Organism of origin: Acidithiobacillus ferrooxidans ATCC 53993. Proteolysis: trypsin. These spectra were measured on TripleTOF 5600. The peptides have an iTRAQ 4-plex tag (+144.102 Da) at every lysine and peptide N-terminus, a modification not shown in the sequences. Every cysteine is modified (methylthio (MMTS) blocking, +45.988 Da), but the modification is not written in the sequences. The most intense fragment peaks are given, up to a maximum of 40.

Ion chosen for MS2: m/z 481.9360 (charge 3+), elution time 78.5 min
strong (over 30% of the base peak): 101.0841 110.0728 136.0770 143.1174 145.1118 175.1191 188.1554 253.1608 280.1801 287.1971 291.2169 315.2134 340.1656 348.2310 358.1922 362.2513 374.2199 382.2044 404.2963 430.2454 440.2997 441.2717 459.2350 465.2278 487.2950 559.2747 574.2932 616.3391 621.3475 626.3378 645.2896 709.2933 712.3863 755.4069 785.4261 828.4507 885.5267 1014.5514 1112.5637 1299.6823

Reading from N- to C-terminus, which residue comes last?
R, arginine.

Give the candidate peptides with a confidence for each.
AVDELRELAQR (confident)

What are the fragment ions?
- 175.1191: y1
- 315.2134: b2
- 374.2199: y3
- 430.2454: b3
- 487.2950: y4
- 559.2747: b4
- 616.3391: y5
- 626.3378: b10-H2O^2+
- 755.4069: y6-NH3
- 885.5267: y7
- 1014.5514: y8
- 1112.5637: y9-NH3

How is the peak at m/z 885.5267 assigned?
m/z 885.5267 is identified as y7, representing the last 7 residues (LRELAQR), charge 1+.

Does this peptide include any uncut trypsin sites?
Yes: after R6 (1 in all).